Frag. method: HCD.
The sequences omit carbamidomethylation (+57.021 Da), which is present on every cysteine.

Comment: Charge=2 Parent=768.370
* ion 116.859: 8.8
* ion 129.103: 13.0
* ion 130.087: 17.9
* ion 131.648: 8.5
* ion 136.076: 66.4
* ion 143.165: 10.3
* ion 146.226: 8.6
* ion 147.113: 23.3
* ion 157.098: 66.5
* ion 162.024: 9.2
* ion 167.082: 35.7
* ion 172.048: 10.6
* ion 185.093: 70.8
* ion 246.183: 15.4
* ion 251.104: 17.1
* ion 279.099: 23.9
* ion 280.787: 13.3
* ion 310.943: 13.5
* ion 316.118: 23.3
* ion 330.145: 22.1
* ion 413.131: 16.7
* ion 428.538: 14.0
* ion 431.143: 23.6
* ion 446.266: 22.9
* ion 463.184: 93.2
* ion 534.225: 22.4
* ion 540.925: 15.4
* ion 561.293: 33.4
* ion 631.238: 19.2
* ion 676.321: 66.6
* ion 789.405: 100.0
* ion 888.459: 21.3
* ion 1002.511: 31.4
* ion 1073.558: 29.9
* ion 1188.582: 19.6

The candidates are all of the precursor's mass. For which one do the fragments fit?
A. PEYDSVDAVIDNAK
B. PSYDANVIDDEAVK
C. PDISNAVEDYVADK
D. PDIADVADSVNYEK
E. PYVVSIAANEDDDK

B = PSYDANVIDDEAVK.

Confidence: 0.99
Fragment annotation: 147.11 is y1, 246.18 is y2, 446.27 is y4, 561.29 is y5, 676.32 is y6, 789.41 is y7, 888.46 is y8, 1002.51 is y9, 1073.56 is y10, 1188.58 is y11, 185.09 is b2, 463.18 is b4, 534.23 is b5, 129.10 is y1-H2O, 130.09 is y1-NH3, 167.08 is b2-H2O, 330.15 is b3-H2O, 631.24 is b6-NH3, 157.10 is a2, 251.10 is internal SY, 279.10 is internal YD, 316.12 is internal DEA, 431.14 is internal DDEA, 136.08 is imm Y